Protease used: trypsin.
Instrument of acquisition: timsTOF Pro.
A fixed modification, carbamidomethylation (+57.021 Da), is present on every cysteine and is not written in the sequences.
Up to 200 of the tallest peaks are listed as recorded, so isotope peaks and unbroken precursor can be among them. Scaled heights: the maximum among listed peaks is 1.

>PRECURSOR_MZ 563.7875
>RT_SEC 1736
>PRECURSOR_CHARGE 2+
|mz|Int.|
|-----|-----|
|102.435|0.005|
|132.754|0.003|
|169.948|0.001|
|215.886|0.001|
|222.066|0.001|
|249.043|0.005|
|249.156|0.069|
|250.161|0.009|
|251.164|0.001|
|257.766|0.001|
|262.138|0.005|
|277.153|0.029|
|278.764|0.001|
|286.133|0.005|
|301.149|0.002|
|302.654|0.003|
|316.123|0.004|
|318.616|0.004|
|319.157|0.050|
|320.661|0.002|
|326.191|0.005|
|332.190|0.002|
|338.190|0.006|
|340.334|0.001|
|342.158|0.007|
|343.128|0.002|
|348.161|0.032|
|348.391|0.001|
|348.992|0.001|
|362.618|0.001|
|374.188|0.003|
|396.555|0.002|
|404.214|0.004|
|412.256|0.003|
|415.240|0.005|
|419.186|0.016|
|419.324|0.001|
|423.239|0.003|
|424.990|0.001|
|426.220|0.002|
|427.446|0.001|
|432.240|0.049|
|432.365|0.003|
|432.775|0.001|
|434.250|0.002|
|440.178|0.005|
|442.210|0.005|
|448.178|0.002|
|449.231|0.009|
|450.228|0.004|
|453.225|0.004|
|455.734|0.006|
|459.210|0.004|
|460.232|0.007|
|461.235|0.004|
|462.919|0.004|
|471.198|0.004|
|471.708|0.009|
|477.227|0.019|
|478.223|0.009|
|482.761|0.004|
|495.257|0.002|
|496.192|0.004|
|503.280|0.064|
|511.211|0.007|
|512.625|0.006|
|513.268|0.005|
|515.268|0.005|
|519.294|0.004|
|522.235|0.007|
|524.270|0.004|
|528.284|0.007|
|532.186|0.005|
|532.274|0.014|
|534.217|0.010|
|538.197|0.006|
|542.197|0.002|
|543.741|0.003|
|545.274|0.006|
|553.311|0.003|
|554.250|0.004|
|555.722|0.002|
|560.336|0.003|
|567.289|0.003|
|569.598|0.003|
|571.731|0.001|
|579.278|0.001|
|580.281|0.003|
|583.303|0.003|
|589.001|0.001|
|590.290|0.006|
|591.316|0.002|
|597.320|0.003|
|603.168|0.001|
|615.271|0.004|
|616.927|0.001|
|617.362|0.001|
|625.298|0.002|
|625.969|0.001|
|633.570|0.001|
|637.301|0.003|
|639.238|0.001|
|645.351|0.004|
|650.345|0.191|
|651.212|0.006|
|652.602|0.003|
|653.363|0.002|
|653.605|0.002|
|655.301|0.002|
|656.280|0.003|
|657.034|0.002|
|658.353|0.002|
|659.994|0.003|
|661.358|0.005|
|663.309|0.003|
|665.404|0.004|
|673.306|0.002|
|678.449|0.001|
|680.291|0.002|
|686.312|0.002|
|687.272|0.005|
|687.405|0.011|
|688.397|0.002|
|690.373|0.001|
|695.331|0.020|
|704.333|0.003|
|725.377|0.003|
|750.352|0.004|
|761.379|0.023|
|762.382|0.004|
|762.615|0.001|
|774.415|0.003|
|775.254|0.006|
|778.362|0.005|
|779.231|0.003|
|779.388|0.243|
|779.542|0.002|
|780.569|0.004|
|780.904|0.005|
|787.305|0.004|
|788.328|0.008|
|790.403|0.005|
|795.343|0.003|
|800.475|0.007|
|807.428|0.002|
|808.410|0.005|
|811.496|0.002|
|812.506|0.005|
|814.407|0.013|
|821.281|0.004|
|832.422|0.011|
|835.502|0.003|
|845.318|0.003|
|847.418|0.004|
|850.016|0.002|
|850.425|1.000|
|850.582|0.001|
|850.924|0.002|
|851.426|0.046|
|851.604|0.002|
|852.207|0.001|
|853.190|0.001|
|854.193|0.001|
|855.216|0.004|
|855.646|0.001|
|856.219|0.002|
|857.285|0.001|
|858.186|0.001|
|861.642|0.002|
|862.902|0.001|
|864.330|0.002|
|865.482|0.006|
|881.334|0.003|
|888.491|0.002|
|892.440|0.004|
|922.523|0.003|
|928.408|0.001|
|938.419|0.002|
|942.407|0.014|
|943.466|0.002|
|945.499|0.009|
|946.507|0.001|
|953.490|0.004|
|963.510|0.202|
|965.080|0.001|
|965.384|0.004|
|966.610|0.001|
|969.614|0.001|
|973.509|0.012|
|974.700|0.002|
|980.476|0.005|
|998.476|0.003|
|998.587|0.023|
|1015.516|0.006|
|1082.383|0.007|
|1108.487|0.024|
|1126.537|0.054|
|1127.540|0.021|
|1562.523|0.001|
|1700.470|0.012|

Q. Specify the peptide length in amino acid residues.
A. 10 residues long.

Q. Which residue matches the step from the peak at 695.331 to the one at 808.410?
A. The distance between the peaks is 113.079, which fits the residue mass of leucine or isoleucine (L/I), 113.084.

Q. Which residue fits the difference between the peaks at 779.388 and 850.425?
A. The distance between the peaks is 71.037, which fits the residue mass of alanine (A), 71.037.

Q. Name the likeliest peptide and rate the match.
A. YLAEFAIGDK (near certain)

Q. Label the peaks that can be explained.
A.
249.16,a2
250.16,a2 13C
251.16,a2 13C2
262.14,y2
277.15,b2
301.15,y3-H2O
319.16,y3
419.19,internal AEFA
432.24,y4
461.24,internal LAEF
477.23,b4
503.28,y5
650.35,y6
695.33,b6
761.38,y7-H2O
762.38,y7-H2O 13C
779.39,y7
790.40,b7-H2O
808.41,b7
832.42,y8-H2O
847.42,b8-H2O
850.43,y8
851.43,y8 13C
945.50,y9-H2O
946.51,y9-H2O 13C
963.51,y9
980.48,b9

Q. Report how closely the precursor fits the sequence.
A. The error is -9.0 ppm relative to the theoretical m/z of 563.7926.

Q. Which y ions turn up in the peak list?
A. y2, y3, y4, y5, y6, y7, y8 and y9.

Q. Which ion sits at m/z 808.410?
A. The signal at m/z 808.410 corresponds to b7, namely the first 7 residues (YLAEFAI), charge 1+.

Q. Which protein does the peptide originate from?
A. 14-3-3 domain-containing protein (PDIGIT_LOCUS12876, A0A9W4UN16), residues 130 to 139.